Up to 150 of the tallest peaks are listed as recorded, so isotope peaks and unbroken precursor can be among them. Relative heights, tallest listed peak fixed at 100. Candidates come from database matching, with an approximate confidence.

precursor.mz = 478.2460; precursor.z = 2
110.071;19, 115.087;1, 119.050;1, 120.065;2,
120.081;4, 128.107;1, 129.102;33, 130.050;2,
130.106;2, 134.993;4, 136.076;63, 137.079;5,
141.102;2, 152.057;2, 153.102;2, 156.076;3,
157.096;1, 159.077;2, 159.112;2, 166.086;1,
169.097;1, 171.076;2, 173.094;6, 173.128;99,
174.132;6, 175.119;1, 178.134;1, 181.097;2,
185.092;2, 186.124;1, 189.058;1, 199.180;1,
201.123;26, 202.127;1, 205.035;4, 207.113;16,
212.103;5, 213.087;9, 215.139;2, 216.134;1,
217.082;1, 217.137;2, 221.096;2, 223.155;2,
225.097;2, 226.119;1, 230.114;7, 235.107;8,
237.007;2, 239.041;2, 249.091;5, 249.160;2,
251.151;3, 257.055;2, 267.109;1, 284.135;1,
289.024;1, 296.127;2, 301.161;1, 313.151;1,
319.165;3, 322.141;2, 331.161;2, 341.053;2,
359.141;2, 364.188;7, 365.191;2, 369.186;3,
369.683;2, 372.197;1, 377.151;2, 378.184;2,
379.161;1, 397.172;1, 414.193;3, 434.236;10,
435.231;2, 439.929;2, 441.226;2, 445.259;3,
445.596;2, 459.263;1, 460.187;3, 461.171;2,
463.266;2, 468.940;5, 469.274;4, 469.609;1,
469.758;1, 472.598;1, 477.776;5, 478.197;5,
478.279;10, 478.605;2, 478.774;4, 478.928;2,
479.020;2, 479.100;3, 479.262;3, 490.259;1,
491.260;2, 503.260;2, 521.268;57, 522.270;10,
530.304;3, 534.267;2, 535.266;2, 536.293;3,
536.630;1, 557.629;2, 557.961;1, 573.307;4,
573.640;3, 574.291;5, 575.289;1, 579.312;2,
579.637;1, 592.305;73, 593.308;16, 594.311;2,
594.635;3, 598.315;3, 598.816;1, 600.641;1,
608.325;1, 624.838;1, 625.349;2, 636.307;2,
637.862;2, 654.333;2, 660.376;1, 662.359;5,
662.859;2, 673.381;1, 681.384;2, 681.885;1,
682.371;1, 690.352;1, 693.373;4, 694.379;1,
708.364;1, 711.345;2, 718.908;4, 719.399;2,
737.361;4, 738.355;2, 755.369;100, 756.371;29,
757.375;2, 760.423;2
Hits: {"SLYASGRTT": "99%"}
Modified residues: none | Molecular formula: C40H66N12O15 | Calculated mass: 954.4771 Da | Precursor error: +0.4 ppm | Explained intensity: 63% | Bonds covered: 5 of 8 | Measured neutral mass: 954.477 Da | Residues whose order the peaks leave open: S1-L2, G6-T8
Fragment annotation: 120.07 -> y1+, 136.08 -> Y immonium, 137.08 -> Y immonium 13C, 159.08 -> internal AS, 173.13 -> a2+, 174.13 -> a2+ 13C, 201.12 -> b2+, 202.13 -> b2+ 13C, 207.11 -> internal YA-CO, 235.11 -> internal YA, 301.16 -> internal SGR, 322.14 -> internal YAS, 364.19 -> b3+, 365.19 -> b3+ 13C, 369.19 -> y7-H2O++, 372.20 -> internal ASGR, 378.18 -> y7++, 379.16 -> internal YASG, 434.24 -> y4+, 503.26 -> y5-H2O+, 521.27 -> y5+, 522.27 -> y5+ 13C, 574.29 -> y6-H2O+, 575.29 -> y6-H2O+ 13C, 592.31 -> y6+, 593.31 -> y6+ 13C, 594.31 -> y6+ 13C2, 737.36 -> y7-H2O+, 755.37 -> y7+, 756.37 -> y7+ 13C, 757.38 -> y7+ 13C2

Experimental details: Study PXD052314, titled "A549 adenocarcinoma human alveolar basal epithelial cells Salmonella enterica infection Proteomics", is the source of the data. The study covers Escherichia coli and Homo sapiens. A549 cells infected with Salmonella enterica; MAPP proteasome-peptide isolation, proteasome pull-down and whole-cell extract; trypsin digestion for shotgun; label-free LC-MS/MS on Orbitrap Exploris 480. Sample conditions: strain: A549; material: cells. Digestion enzyme: none used. The instrument was Orbitrap Exploris 480, and the fragmentation method was HCD.